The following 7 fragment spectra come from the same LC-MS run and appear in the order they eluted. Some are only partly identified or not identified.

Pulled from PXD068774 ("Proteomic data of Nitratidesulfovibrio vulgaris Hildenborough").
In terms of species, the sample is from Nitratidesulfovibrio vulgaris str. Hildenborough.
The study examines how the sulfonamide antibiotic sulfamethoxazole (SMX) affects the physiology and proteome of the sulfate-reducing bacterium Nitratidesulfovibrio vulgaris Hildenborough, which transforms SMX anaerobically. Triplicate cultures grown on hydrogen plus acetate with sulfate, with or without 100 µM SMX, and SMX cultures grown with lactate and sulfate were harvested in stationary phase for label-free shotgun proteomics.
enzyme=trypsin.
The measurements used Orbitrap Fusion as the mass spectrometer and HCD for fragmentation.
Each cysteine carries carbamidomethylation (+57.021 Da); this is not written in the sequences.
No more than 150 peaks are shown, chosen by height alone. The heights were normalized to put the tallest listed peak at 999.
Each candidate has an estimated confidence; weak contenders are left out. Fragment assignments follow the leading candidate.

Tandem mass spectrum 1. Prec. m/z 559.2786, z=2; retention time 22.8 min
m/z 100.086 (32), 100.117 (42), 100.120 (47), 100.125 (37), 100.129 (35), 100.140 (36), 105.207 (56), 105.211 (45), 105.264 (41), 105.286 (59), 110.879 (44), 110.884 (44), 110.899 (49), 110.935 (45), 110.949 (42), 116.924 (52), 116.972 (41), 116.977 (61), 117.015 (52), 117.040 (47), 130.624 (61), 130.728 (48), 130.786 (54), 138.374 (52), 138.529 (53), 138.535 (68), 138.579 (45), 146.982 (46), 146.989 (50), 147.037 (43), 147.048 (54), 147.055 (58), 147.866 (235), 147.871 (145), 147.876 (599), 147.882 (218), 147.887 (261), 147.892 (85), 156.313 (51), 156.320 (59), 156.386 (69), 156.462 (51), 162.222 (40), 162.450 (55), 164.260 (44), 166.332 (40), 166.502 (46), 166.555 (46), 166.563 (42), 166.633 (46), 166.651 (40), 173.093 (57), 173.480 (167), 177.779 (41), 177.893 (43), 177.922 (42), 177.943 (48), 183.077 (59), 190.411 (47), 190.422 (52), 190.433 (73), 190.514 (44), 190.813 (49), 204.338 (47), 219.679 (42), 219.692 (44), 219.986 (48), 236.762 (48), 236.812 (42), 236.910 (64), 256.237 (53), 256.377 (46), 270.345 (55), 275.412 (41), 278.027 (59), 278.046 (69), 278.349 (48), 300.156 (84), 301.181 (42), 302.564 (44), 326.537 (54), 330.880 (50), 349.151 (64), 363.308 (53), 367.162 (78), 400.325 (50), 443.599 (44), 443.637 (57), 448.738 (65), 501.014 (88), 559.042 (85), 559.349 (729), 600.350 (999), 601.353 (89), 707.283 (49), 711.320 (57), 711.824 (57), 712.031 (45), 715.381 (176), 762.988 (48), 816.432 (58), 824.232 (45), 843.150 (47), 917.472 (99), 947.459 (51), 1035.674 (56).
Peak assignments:
600.350,y6
715.381,y7
917.472,y9
601.353,y6 isotope
183.077,b2-H2O
816.432,y8
173.093,a2
Best match: EATTDPLTGGR (90%)
PTMs: none; Formula: C45H76N14O19; Matched intensity: 18%

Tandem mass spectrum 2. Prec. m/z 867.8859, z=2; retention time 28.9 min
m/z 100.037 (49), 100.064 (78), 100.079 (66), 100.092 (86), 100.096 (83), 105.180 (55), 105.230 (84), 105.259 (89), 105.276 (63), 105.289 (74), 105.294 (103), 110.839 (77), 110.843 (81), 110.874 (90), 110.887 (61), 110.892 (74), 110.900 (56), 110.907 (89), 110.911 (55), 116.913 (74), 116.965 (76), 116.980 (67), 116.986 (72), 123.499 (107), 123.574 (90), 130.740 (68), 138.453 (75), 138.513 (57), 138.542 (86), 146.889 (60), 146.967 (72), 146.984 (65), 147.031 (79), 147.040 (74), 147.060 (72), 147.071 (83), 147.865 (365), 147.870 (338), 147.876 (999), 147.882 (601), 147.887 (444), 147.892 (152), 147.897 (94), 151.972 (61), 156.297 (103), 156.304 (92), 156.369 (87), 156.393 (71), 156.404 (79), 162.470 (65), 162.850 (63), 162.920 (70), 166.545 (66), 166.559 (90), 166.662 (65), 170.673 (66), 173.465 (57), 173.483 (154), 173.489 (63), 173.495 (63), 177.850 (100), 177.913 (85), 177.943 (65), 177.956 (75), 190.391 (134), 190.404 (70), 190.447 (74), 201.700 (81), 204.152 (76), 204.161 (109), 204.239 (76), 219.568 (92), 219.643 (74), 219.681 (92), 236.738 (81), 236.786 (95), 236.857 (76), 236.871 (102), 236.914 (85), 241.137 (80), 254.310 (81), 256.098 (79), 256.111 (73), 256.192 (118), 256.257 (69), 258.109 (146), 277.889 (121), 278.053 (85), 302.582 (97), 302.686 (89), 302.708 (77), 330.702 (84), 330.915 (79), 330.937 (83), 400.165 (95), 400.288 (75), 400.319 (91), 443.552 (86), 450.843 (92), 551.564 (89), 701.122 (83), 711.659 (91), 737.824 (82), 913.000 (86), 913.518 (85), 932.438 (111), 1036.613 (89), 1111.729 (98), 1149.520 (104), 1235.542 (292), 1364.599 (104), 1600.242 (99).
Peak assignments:
1235.542,y11
932.438,y8
1364.599,y12
737.824,y13-H2O++
Best match: IEQESSEDDDEALVR (60%)

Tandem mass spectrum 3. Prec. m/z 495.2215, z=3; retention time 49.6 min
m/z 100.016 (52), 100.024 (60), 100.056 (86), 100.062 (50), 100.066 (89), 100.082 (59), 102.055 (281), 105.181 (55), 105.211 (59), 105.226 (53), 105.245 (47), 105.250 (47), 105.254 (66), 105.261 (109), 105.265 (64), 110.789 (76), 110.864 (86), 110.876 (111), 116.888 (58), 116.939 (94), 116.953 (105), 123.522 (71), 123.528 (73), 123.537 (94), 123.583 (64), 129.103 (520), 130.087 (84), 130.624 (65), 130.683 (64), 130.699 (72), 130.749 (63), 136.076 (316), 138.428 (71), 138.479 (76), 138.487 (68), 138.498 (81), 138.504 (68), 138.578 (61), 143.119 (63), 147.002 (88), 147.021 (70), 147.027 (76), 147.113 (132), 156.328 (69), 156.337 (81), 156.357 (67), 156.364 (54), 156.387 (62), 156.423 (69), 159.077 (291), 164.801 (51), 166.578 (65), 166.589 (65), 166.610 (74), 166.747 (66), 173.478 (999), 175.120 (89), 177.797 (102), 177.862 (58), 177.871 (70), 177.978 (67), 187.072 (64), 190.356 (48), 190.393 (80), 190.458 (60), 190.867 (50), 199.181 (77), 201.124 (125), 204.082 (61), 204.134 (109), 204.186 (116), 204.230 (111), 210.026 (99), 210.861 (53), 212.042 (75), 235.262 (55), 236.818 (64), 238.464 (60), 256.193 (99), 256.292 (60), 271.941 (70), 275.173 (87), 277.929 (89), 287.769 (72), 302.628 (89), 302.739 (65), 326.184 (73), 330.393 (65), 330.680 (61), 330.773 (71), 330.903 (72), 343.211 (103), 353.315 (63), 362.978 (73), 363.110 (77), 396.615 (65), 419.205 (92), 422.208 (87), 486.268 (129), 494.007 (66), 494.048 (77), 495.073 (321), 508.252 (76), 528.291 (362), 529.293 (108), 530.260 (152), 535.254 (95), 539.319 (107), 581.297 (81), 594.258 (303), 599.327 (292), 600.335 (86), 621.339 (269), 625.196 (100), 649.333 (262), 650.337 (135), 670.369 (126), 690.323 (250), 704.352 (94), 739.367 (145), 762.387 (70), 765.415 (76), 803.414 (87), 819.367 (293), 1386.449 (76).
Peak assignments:
129.103,y1-H2O
594.258,y6
819.367,b7
102.055,imm. E
690.323,b6
530.260,y6-CH4SO
147.113,y1
204.134,y2
422.208,y4
275.173,y3
130.087,y1-NH3
Best match: DGVRFDEAGDM[Oxidation]AGK (90%)
PTMs: oxidation on M11; Formula: C60H94N18O24S; Matched intensity: 17%
Further peaks fit a co-eluting peptide: MQLAVAAEAAGQPAR, charge 3, m/z 495.26; its peaks: y1 175.120, y3 343.211, y5 528.291, y6 599.327, y7 670.369

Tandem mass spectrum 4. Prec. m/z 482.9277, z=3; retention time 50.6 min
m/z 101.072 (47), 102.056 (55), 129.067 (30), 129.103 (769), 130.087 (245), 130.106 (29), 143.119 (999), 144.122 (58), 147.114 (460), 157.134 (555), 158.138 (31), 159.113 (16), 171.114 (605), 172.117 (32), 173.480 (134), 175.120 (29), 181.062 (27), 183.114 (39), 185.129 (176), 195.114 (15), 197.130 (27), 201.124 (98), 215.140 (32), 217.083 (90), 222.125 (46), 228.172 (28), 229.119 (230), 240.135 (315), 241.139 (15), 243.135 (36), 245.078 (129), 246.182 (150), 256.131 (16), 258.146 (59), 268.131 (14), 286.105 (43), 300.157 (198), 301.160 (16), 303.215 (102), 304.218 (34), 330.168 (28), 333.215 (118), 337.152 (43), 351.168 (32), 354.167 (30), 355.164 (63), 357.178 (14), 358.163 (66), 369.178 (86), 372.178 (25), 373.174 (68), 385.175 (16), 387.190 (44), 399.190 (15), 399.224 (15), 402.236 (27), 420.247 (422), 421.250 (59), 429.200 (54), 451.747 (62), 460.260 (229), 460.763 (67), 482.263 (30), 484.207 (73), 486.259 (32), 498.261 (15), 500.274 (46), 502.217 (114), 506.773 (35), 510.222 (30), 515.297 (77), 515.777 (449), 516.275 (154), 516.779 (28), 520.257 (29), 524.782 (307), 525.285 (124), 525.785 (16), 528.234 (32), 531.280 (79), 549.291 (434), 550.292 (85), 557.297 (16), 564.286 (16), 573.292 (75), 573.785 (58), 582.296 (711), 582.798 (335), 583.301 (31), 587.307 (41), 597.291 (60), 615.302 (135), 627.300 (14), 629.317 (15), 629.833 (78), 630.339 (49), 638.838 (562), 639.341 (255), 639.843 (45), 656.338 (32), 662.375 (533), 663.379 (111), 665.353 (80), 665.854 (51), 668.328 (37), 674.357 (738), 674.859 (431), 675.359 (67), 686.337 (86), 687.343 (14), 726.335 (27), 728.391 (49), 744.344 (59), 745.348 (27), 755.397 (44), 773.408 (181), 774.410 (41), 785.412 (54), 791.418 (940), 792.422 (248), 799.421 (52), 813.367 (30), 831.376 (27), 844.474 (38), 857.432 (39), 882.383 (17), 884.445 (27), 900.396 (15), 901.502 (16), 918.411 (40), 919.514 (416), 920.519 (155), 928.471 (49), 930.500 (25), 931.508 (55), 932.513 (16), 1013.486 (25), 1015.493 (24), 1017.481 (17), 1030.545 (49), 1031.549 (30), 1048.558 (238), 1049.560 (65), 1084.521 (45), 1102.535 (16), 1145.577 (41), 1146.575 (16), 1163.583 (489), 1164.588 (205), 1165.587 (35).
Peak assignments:
143.119,a2
791.418,y7
129.103,y1-H2O
674.357,y12++
582.296,y10++
171.114,b2
638.838,y11++
157.134,int(AI-CO)
662.375,y6
1163.583,y10
147.114,y1
515.777,y9-H2O++
549.291,y5
674.859,y12++ isotope
420.247,y4
919.514,y8
582.798,y10++ isotope
240.135,int(EK-H2O)
524.782,y9++
639.341,y11++ isotope
792.422,y7 isotope
130.087,y1-NH3
1048.558,y9
229.119,int(ID)
460.260,y8++
1164.588,y10 isotope
300.157,int(AID)
773.408,y7-H2O
185.129,int(AI)
920.519,y8 isotope
516.275,y9-H2O++ isotope
246.182,y2
245.078,int(DE)
525.285,y9++ isotope
333.215,y3
502.217,int(DEKE)
663.379,y6 isotope
201.124,int(ID-CO)
217.083,int(ES)
369.178,int(EKE-H2O)
550.292,y5 isotope
665.353,y12-H2O++
531.280,y5-H2O
629.833,y11-H2O++
573.292,y10-H2O++
373.174,int(DEK)
460.763,y8++ isotope
675.359,y12++ 2nd isotope
358.163,int(IDE)
1049.560,y9 isotope
355.164,int(DEK-H2O)
451.747,y8-NH3++
258.146,int(EK)
421.250,y4 isotope
573.785,y10-NH3++
144.122,a2 isotope
102.056,imm. E
785.412,b7
429.200,int(AIDE)
665.854,y12-H2O++ isotope
1030.545,y9-H2O
630.339,y11-H2O++ isotope
500.274,int(EKEI)
639.843,y11++ 2nd isotope
387.190,int(EKE)
1145.577,y10-H2O
774.410,y7-H2O isotope
243.135,int(EI)
1165.587,y10 2nd isotope
486.259,int(IDEK)
215.140,int(EI-CO)
172.117,b2 isotope
583.301,y10++ 2nd isotope
158.138,int(AI-CO) isotope
1031.549,y9-H2O isotope
354.167,int(EIE-H2O)
130.106,y1-H2O isotope
330.168,int(IES)
516.779,y9-H2O++ 2nd isotope
228.172,y2-H2O
402.236,y4-H2O
372.178,int(EIE)
1146.575,y10-H2O isotope
901.502,y8-H2O
301.160,int(AID) isotope
525.785,y9++ 2nd isotope
241.139,int(EK-H2O) isotope
399.224,b4
Best match: VAIDEKEIESSVK (99%)
PTMs: none; Formula: C62H107N15O24; Matched intensity: 88%

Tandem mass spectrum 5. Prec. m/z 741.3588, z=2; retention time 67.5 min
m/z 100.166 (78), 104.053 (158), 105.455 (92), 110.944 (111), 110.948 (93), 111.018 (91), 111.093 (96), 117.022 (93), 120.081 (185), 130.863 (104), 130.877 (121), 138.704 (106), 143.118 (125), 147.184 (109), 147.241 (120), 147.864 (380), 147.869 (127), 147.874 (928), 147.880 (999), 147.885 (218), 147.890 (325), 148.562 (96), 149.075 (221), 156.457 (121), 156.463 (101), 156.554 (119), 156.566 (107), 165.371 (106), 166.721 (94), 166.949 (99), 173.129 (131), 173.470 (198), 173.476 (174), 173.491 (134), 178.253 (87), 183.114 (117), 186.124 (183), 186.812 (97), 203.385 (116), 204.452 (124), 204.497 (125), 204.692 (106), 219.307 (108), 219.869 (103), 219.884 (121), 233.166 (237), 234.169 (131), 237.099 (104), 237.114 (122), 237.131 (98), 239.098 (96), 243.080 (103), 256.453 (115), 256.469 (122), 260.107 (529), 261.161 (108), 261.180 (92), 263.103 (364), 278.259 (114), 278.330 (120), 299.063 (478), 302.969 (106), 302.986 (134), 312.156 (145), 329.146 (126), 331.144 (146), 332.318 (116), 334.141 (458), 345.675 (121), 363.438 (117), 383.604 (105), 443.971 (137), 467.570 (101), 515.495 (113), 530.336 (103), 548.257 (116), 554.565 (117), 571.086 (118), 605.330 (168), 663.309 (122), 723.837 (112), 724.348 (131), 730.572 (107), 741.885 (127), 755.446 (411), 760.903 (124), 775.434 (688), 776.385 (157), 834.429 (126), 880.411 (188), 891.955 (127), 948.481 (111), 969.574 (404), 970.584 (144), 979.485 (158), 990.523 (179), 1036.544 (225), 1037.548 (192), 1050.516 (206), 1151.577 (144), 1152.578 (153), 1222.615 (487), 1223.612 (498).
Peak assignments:
775.434,y7
260.107,b2
1223.612,y11 isotope
1222.615,y11
1036.544,y9
1037.548,y9 isotope
120.081,imm. F
605.330,y5
104.053,imm. M
1152.578,y10 isotope
331.144,b3
1151.577,y10
243.080,b2-NH3
Best match: MQADNFGLTELSR (90%)
PTMs: none; Formula: C62H100N18O22S; Matched intensity: 20%
Further peaks fit a co-eluting peptide: FDAVAVMTATDVDK, charge 2, m/z 741.86; its peaks: b2 263.103, b3 334.141, y8 880.411, y9 979.485, y10 1050.516

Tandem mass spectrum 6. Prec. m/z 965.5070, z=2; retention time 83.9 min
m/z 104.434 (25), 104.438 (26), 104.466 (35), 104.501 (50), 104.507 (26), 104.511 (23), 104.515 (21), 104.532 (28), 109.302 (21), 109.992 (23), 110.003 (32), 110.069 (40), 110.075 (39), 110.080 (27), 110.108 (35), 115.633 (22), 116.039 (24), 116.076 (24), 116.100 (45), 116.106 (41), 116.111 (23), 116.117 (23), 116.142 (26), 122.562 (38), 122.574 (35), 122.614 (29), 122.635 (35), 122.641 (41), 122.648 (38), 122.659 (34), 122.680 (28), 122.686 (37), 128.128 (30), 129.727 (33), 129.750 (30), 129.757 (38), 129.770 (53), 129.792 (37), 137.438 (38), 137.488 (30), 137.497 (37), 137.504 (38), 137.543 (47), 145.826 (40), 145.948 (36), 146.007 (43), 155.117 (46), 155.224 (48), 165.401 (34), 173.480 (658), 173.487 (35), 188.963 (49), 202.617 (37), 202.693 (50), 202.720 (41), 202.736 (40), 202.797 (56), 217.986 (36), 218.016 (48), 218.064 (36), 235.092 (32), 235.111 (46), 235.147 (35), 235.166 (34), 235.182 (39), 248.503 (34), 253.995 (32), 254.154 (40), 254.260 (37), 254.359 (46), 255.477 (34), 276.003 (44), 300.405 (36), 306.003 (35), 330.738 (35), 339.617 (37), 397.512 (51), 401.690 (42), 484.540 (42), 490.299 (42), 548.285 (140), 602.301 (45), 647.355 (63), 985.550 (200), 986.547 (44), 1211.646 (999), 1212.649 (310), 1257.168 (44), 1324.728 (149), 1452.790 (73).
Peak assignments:
1211.646,y11
1212.649,y11 isotope
985.550,y9
1324.728,y12
548.285,y4
1452.790,y14
647.355,y5
986.547,y9 isotope
Best match: GGVTYGALPEPAAVVPFER (90%)
PTMs: none; Formula: C89H136N22O26; Matched intensity: 35%

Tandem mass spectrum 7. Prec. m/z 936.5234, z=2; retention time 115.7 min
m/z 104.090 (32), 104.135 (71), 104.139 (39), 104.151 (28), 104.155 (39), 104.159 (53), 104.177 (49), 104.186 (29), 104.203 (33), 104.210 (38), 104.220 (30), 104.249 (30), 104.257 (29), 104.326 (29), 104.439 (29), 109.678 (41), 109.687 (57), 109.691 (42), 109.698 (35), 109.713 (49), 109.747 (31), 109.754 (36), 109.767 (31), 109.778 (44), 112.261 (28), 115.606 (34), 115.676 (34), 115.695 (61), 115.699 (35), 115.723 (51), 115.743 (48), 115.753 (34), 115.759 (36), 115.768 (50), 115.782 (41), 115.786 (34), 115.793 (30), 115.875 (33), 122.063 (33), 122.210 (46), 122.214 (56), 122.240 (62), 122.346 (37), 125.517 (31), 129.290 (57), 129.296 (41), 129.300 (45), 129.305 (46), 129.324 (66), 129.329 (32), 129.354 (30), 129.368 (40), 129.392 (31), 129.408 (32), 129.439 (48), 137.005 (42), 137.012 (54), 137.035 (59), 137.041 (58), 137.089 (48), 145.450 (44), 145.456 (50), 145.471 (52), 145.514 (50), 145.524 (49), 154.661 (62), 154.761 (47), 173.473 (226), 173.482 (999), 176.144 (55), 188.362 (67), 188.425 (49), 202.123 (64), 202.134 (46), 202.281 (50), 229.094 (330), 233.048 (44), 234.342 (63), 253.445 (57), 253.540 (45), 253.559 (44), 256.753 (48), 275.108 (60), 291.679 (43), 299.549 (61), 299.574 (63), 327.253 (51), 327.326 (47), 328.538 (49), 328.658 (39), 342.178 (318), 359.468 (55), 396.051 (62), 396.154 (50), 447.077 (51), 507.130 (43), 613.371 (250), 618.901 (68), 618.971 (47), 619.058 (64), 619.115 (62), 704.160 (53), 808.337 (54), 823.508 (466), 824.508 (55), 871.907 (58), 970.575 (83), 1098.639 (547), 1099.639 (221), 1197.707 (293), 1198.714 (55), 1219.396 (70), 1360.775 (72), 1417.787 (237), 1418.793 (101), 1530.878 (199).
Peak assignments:
1098.639,y10
823.508,y7
229.094,b2
342.178,b3
1197.707,y11
613.371,y5
1417.787,y13
1099.639,y10 isotope
1530.878,y14
1418.793,y13 isotope
970.575,y8
1360.775,y12
824.508,y7 isotope
1198.714,y11 isotope
Best match: NNILGYVGAFPIPEVIR (99%)
PTMs: none; Formula: C88H138N22O23; Matched intensity: 36%